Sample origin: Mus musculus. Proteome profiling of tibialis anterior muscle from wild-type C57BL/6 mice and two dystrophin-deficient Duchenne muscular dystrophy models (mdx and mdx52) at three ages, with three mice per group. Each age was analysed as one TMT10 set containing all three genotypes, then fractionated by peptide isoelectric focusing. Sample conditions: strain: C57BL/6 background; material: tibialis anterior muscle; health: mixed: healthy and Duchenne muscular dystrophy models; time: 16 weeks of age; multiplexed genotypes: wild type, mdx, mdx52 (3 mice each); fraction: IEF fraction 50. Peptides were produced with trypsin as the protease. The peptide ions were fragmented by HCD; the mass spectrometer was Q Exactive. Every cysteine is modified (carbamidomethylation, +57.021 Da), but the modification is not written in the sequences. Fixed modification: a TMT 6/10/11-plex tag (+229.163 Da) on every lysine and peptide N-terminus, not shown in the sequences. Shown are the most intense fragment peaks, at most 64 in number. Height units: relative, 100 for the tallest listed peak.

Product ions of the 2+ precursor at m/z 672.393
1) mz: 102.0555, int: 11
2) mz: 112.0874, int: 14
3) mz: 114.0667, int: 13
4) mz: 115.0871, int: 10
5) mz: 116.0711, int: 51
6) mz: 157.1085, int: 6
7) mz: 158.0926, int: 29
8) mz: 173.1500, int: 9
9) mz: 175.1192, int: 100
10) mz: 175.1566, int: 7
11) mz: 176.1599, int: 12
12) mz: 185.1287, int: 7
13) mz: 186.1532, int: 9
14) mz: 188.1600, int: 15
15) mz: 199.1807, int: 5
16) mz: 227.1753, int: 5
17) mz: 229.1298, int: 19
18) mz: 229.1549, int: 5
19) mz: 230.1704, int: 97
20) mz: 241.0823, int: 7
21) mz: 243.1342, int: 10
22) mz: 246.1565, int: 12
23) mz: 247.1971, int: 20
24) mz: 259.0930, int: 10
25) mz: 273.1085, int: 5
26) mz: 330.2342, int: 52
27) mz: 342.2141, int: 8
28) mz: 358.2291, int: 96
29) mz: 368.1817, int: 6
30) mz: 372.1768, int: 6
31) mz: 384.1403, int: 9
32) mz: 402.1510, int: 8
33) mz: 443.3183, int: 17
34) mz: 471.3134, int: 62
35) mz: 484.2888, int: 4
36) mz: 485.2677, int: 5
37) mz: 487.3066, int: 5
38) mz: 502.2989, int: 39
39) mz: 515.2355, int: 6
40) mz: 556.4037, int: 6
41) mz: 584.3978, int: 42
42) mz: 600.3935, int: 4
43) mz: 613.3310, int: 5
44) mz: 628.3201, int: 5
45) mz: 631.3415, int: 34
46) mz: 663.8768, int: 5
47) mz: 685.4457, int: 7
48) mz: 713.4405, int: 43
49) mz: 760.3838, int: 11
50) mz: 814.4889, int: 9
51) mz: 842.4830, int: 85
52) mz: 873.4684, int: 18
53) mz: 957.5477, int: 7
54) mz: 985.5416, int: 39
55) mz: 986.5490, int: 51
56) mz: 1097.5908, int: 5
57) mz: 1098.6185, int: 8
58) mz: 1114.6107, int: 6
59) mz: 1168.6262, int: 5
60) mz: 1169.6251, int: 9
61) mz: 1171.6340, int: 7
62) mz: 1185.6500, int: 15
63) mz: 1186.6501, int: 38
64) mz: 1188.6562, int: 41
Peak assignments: Imm-E 102.0555 | Imm-R-NH3 112.0874 | y1-H2O 157.1085 | y1-NH3 158.0926 | y1 175.1192 | int LA 185.1287 | int LL-CO 199.1807 | int LL 227.1753 | y2-NH3 229.1298 | whole tag 230.1704 | int EE-H2O 241.0823 | int LE 243.1342 | y2 246.1565 | int EE 259.0930 | int EE[+14.0157] 273.1085 | a1 330.2342 | y3-NH3 342.2141 | b1 358.2291 | int LEE 372.1768 | int EEE[+14.0157]-H2O 384.1403 | int EEE[+14.0157] 402.1510 | a2 443.3183 | b2 471.3134 | y4-H2O 484.2888 | y4-NH3 485.2677 | y4 502.2989 | int LEEE[+14.0157] 515.2355 | a3 556.4037 | b3 584.3978 | y5-H2O 613.3310 | y5 631.3415 | precursor-NH3²⁺ 663.8768 | a4 685.4457 | b4 713.4405 | y6 760.3838 | a5 814.4889 | b5 842.4830 | y7 873.4684 | a6 957.5477 | b6 985.5416 | y8 986.5490 | b7 1098.6185
Peptide call: QLLEEE[+14.0157]LAR
Est. probability: 0.90
Mods: methylation on E6; Formula: C56[13C]4H103N14[15N]O19; Calculated mass: 1342.7659 Da; Intensity explained: 78%; Cleavages seen: 8 of 8; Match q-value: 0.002; From protein: Plectin (Plec, Q9QXS1); Protein positions: 1875-1883; Taxon: Mus musculus; Stretches of unproven order: none